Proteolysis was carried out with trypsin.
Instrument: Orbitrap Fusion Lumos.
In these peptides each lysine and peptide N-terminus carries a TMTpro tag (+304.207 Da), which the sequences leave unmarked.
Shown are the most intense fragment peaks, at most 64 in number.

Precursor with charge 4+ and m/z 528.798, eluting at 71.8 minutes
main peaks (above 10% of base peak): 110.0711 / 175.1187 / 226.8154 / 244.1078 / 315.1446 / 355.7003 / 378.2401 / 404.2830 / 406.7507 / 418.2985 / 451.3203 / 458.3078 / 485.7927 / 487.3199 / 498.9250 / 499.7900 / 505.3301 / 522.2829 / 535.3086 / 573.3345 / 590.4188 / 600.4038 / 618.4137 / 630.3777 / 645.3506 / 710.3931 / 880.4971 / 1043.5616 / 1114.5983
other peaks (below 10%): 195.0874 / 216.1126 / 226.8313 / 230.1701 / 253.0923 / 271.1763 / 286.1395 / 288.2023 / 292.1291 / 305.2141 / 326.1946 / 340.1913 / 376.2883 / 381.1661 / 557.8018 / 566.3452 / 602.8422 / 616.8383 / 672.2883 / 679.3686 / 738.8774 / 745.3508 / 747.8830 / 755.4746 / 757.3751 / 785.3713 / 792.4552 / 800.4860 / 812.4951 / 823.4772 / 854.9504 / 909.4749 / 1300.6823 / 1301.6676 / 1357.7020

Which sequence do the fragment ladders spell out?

The precursor ion (m/z 528.798, charge 4+) has a neutral mass of 2111.163 Da.

For the y series, read from the C-terminus and start from water plus a proton (19.018):
y1 175.1187: +156.1009 = R
y2 288.2023: +113.0836 = L/I
y4 458.3078: +170.1055 = a gap (could be A + V, or G + L/I, in either order)
y5 573.3345: +115.0267 = D
y6 710.3931: +137.0586 = H
y7 823.4772: +113.0841 = L/I
y8 880.4971: +57.0199 = G
y9 1043.5616: +163.0645 = Y
y10 1114.5983: +71.0367 = A
y11 1300.6823: +186.0840 = W
y12 1357.7020: +57.0197 = G
Intact peptide (MH+) less the final y ion: 754.47 = a gap (residues unknown)

The b ions, taken from the N-terminus, build up from a proton (1.007):
b1 404.2830: +403.2757 = V with the terminal +304.21
b2 505.3301: +101.0471 = T
b3 618.4137: +113.0836 = L/I
b4 755.4746: +137.0609 = H
b5 812.4951: +57.0205 = G

What the steps support is VTLHGWAYGLHD<gap 170.1055>LR; they leave the rest open. L is written for L/I.

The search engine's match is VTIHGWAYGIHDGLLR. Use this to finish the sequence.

- GL: calculated 170.106, observed 170.1055
Total: 2111.160 Da calculated, 2111.163 Da from the precursor.

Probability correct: 0.99
Ions assigned:
110.0711: imm. H
175.1187: y1
195.0874: internal HG
216.1126: internal GW-CO
244.1078: internal GW
253.0923: internal HD
271.1763: y2-NH3
286.1395: internal DGL
288.2023: y2
292.1291: internal AYG
305.2141: whole tag
315.1446: internal GWA
355.7003: y6 2+
376.2883: a1
378.2401: b4 2+
381.1661: internal HGW
404.2830: b1
406.7507: b5 2+
458.3078: y4
487.3199: b2-H2O
498.9250: y13 3+
499.7900: b6 2+
505.3301: b2
522.2829: y9 2+
535.3086: b7 2+
557.8018: y10 2+
573.3345: y5
590.4188: a3
600.4038: b3-H2O
616.8383: b8 2+
618.4137: b3
645.3506: b9 2+
710.3931: y6
738.8774: y13-H2O 2+
747.8830: y13 2+
755.4746: b4
812.4951: b5
823.4772: y7
854.9504: y15 2+
880.4971: y8
1043.5616: y9
1114.5983: y10
1300.6823: y11
1357.7020: y12